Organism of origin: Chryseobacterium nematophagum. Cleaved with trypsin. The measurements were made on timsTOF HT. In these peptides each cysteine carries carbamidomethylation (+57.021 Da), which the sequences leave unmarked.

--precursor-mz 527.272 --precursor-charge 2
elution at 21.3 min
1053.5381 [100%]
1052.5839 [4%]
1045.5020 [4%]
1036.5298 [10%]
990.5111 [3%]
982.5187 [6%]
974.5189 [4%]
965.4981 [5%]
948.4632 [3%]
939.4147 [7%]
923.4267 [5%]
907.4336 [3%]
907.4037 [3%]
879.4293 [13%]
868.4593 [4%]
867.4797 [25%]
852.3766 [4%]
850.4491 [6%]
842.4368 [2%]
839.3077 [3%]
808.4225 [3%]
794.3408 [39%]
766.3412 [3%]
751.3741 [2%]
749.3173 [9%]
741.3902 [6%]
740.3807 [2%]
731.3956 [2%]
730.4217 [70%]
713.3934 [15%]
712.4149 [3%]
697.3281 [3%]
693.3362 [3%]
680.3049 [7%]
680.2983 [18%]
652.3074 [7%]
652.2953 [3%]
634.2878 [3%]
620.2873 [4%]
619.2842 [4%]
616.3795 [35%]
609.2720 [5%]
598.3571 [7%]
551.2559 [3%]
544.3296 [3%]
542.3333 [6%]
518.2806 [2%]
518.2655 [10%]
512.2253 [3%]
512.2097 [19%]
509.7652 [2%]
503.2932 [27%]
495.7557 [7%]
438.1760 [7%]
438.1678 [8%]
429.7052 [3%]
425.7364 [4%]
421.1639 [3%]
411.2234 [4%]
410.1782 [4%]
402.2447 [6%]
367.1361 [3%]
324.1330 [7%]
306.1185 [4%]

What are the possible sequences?
1. ADHNLTLNR	good, 90%

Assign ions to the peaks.
306.1185  b3-H2O
324.1330  b3
367.1361  int DHN
402.2447  y3
410.1782  a4
425.7364  y7-NH3++
438.1760  b4
503.2932  y4
518.2655  precursor-H2O++
551.2559  b5
598.3571  y5-H2O
616.3795  y5
634.2878  b6-H2O
652.3074  b6
712.4149  y6-H2O
713.3934  y6-NH3
730.4217  y6
850.4491  y7-NH3
867.4797  y7
879.4293  b8
965.4981  y8-NH3
982.5187  y8
1053.5381  precursor

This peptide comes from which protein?
Bacterial surface antigen (D15) domain-containing protein (D1632_16890, A0A3M7L708), residues 320 to 328; number of other genes with the same peptide: 1.

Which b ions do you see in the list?
b3, b4, b5, b6 and b8.